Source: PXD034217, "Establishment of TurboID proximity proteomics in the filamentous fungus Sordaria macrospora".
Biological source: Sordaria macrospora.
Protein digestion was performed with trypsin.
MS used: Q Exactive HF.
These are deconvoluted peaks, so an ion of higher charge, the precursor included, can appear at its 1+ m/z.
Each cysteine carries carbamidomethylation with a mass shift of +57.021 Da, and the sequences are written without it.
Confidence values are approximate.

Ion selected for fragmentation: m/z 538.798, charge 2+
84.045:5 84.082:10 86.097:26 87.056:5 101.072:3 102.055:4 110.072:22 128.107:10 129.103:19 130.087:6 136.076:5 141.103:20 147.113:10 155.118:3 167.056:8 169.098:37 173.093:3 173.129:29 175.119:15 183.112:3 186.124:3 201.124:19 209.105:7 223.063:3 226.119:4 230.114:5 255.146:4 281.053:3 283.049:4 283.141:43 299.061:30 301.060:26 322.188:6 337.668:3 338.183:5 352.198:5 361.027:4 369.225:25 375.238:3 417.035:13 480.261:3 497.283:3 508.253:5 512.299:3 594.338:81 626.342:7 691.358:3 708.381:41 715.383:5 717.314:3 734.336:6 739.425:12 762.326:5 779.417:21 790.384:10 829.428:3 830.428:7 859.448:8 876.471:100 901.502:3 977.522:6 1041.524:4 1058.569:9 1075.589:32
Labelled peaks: 175.119 -> y1; 369.225 -> y3; 497.283 -> y4; 594.338 -> y5; 779.417 -> y7; 876.471 -> y8; 977.522 -> y9; 201.124 -> b2; 255.146 -> y2-NH3; 352.198 -> y3-NH3; 480.261 -> y4-NH3; 691.358 -> y6-NH3; 859.448 -> y8-NH3; 183.112 -> b2-H2O; 173.129 -> a2; 141.103 -> internal-PA-CO; 169.098 -> internal-PA; 226.119 -> internal-PQ; 283.141 -> internal-PAN; 508.253 -> internal-PANPQ; 84.045 -> Imm-Q-NH3; 87.056 -> Imm-N; 101.072 -> Imm-Q
Likeliest peptide: VTPANPQPPR
Confidence: 99%
Molecular formula: C47H77N15O14; Matched intensity: 53%; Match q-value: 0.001; Species: Sordaria macrospora; Measured neutral mass: 1075.581 Da; Residues the ladder does not order: A4-N5